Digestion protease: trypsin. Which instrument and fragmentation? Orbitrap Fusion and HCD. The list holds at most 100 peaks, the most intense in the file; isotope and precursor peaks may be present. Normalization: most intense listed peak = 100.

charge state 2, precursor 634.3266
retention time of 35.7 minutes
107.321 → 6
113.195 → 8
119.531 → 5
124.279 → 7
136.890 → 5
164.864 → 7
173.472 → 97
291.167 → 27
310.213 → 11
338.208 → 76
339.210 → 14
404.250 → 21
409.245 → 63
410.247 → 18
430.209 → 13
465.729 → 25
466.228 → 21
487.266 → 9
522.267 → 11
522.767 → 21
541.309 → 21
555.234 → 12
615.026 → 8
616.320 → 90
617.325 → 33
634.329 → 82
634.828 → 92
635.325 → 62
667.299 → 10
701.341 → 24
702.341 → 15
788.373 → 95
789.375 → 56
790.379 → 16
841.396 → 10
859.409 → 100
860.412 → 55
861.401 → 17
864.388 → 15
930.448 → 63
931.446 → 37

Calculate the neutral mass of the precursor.
Result 1266.639 Da; calc: (m/z − 1.00728) × 2.

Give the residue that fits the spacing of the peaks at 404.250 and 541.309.
A difference of 137.059 is observed; it matches histidine (H), residue mass 137.059.

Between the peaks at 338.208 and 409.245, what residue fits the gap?
The gap amounts to 71.037; the matching residue is alanine (A) at residue mass 71.037.

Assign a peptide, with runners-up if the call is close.
* (-17.03)-QLLAASC(+57.02)HIGSK 99%

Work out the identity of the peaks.
y_3 291.167 | a_3 310.213 | b_3 338.208 | b_3 isotope 339.210 | y_4 404.250 | b_4 409.245 | b_4 isotope 410.247 | y_8++ 430.209 | y_9++ 465.729 | y_9++ isotope 466.228 | y_10++ 522.267 | y_5 541.309 | prec++ 634.329 | prec++ isotope 634.828 | prec++ 2nd isotope 635.325 | y_6 701.341 | y_6 isotope 702.341 | y_7 788.373 | y_7 isotope 789.375 | y_7 2nd isotope 790.379 | y_8-H2O 841.396 | y_8 859.409 | y_8 isotope 860.412 | y_9 930.448 | y_9 isotope 931.446

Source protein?
Small ribosomal subunit protein uS2C (rps0c, B6K2L2), residues 20 to 31 (other genes whose proteins hold it: 2).

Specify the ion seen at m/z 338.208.
m/z 338.208 = b_3; the first 3 residues (QLL), charge 1+.

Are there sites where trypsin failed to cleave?
It has none.